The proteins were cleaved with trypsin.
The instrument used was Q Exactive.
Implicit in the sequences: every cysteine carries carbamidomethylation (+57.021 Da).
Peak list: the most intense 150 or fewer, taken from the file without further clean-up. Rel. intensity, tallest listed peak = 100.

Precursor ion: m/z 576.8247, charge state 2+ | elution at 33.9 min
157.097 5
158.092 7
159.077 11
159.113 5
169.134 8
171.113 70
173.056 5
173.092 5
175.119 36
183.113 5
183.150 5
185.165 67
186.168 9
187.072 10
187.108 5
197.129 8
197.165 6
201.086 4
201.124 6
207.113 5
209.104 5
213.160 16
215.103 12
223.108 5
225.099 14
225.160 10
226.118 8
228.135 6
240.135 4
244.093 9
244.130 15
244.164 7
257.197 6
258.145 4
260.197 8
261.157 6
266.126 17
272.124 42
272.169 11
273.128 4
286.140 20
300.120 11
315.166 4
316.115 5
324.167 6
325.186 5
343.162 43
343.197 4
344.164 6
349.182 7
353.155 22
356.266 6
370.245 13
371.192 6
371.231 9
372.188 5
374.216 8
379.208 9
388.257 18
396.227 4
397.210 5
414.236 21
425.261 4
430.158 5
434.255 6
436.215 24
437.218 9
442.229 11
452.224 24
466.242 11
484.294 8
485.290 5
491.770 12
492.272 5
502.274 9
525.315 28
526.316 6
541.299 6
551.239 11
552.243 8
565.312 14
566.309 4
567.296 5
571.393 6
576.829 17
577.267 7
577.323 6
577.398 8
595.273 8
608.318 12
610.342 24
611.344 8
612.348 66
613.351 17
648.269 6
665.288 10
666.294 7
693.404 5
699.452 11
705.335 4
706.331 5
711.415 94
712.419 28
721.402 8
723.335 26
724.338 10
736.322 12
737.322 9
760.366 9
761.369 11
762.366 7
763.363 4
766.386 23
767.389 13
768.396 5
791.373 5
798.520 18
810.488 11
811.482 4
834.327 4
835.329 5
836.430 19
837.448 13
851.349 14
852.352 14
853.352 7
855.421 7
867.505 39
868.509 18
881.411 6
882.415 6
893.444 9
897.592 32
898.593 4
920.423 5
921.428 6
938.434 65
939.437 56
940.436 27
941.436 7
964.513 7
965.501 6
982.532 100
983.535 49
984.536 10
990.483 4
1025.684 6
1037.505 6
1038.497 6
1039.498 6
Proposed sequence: AVDGVVSHQIK (prob. 0.99)
PTMs: none; Monoisotopic mass: 1151.6299 Da; Backbone bonds with an ion: 8 of 10; Precursor neutral mass: 1151.635 Da; Specificity: one end was not made by the enzyme; Order not shown by the fragments: A1-V2, I10-K11
Identified fragments: 171.113 [b2], 258.145 [a3], 260.197 [y2], 272.124 [internal-VDG], 273.128 [internal-VDG+i], 286.140 [b3], 315.166 [a4], 324.167 [internal-VSH], 343.162 [b4], 343.197 [internal-GVVS], 344.164 [b4+i], 353.155 [internal-SHQ], 370.245 [y3-H2O], 371.192 [internal-VDGV], 371.231 [y3-NH3], 379.208 [internal-HQI], 388.257 [y3], 414.236 [a5], 434.255 [y8²⁺], 442.229 [b5], 452.224 [internal-VSHQ], 466.242 [internal-SHQI], 491.770 [y9²⁺], 492.272 [y9²⁺+i], 525.315 [y4], 526.316 [y4+i], 541.299 [b6], 612.348 [y5], 613.351 [y5+i], 693.404 [y6-H2O], 711.415 [y6], 712.419 [y6+i], 810.488 [y7], 867.505 [y8], 868.509 [y8+i], 893.444 [b9], 964.513 [y9-H2O], 965.501 [y9-NH3], 982.532 [y9], 983.535 [y9+i], 984.536 [y9+2i]